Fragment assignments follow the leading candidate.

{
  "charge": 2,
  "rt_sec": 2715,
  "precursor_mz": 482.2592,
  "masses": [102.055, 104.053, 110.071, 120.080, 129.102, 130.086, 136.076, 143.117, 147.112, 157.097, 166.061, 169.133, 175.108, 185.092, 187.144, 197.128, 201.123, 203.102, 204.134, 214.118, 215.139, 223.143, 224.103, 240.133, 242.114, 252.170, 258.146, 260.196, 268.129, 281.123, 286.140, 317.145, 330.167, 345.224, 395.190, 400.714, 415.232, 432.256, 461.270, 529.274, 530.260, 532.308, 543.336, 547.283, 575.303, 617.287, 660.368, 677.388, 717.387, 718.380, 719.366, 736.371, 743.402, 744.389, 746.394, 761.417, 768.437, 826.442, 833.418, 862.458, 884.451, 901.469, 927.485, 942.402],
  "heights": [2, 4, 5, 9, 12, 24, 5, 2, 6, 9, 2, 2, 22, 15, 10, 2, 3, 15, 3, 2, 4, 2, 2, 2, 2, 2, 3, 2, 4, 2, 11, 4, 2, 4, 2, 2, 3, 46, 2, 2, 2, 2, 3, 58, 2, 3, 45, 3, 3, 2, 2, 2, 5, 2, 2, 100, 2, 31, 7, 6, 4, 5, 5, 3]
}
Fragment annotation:
y7 761.417
y5 547.283
y4 432.256
y6 660.368
a2 175.108
b2-H2O 185.092
b2 203.102
b3-H2O 286.140
internal-TL-CO 187.144
y8 862.458
y7-H2O 743.402
y3 345.224
internal-TL 215.139
internal-SGL 258.146
y4-NH3 415.232
internal-SGL-H2O 240.133
internal-TL-H2O 197.128
y5-NH3 530.260
internal-TLD 330.167
y7-NH3 744.389
y5-H2O 529.274
Candidate: TTTLDSGLR (99%)
Modified residues: none
Chemical formula: C39H70N12O16
Calculated mass: 962.5033 Da
Intensity explained: 64%
Observed mass: 962.504 Da
Order taken from the database: G7-R9

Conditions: Enzymatic digestion was performed using trypsin. The instrument used was Orbitrap Fusion Lumos.